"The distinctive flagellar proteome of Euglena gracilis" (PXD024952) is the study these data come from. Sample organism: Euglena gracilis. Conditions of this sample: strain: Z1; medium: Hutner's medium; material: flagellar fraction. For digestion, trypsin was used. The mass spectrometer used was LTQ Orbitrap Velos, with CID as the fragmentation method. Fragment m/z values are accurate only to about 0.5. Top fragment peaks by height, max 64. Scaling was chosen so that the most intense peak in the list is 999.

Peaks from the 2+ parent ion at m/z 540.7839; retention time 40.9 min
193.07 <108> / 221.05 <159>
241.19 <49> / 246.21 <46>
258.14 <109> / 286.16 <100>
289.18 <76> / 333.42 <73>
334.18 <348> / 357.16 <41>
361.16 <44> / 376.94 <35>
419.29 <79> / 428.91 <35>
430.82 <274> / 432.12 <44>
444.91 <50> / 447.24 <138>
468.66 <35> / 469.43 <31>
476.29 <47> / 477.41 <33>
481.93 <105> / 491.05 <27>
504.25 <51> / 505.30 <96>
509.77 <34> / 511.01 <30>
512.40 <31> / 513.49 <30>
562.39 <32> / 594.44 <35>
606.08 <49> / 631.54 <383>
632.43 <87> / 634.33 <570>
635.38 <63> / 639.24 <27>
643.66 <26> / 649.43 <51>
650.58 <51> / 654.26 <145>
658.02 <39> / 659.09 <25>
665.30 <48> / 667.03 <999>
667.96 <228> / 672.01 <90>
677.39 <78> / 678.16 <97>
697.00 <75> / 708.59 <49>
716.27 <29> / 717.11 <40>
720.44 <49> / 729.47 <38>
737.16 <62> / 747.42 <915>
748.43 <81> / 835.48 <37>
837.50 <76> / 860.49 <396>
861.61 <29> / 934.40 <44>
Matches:
1) GYIIDSADVK (secure)
Calculated mass: 1079.5499 Da
Precursor mass error: +3.1 ppm
Explained intensity: 47%
Residues the ladder does not order: G1-Y2
Identified fragments:
193.07,a2
221.05,b2
246.21,y2
334.18,b3
361.16,y3
419.29,a4
430.82,y8++
447.24,b4
562.39,b5
634.33,y6
635.38,y6 isotope
649.43,b6
720.44,b7
729.47,y7-H2O
747.42,y7
748.43,y7 isotope
835.48,b8
860.49,y8
861.61,y8 isotope
934.40,b9